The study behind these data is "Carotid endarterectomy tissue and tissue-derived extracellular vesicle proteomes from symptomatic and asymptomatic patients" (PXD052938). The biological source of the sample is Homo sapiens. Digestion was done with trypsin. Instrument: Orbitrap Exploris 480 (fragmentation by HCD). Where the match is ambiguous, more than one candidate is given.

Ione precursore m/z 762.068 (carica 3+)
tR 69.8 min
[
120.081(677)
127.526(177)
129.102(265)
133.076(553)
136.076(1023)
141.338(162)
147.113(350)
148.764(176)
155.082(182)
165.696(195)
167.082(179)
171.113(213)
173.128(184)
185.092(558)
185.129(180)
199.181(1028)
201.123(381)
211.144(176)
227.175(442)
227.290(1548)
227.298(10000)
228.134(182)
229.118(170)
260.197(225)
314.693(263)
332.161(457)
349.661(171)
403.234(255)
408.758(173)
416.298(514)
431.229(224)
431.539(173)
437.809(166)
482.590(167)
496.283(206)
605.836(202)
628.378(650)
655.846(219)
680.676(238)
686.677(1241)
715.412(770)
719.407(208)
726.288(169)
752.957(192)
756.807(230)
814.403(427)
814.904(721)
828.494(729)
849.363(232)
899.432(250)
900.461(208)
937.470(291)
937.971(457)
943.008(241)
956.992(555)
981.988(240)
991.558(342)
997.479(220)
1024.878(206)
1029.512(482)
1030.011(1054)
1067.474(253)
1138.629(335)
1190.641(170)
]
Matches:
  LLPSFVSSEN[Deamidated]AFYLSPDIRK - high
Mods: deamidation on N10
Chemical formula: C106H162N24O32
Cleavages seen: 10 of 19
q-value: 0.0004
Protein: Collagen alpha-3(VI) chain (COL6A3, P12111)
Neutral mass: 2283.182 Da
Stretches of unproven order: P3-S4, F5-V6, S7-A11, P16-D17, I18-R19
Explained peaks:
m/z 120.081: F immonium
m/z 129.102: y1-H2O
m/z 136.076: Y immonium
m/z 147.113: y1
m/z 199.181: a2
m/z 227.175: b2
m/z 314.693: y5^2
m/z 332.161: internal-PSF
m/z 416.298: y3
m/z 431.229: internal-PSFV
m/z 496.283: y8^2
m/z 628.378: y5
m/z 686.677: y18^3
m/z 715.412: y6
m/z 814.403: y14^2
m/z 814.904: y14^2 iso1
m/z 828.494: y7
m/z 937.470: y16^2
m/z 937.971: y16^2 iso1
m/z 991.558: y8
m/z 1029.512: y18^2
m/z 1030.011: y18^2 iso1
m/z 1138.629: y9